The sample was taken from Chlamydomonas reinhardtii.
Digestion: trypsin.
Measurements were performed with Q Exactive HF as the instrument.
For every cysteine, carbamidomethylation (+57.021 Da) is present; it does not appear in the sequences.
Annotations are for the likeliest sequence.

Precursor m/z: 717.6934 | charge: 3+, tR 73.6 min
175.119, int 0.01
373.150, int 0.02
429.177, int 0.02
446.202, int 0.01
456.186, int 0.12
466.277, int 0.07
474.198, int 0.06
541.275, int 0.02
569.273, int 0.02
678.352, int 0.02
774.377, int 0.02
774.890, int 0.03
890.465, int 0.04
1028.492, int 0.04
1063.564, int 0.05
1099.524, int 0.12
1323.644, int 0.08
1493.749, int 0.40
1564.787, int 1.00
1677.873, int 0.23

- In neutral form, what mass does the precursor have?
  Neutral mass: 2150.058 Da; formula: (m/z − 1.00728) × 3.

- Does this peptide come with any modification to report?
  Yes (cyclisation to pyroglutamate on the N-terminus).

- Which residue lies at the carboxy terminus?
  The residue is arginine (R).

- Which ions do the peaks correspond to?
  175.12 [y1], 466.28 [y3], 678.35 [y5], 1063.56 [y9], 1323.64 [y11], 1493.75 [y13], 1564.79 [y14], 1677.87 [y15], 373.15 [b3], 474.20 [b4], 456.19 [b4-H2O], 569.27 [b5-H2O], 446.20 [a4]

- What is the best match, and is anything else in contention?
  (-17.03)-QFNTIAGLMEGTARPDYKR, probability 99%

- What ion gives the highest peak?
  m/z 1564.787 is assigned as y14, that is, the last 14 residues (AGLMEGTARPDYKR), charge 1+.

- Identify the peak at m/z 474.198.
  What appears at m/z 474.198 is b4, namely the first 4 residues (QFNT), charge 1+.

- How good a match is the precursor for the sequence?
  Taking 717.6932 as the calculated m/z, the error equals +0.2 ppm.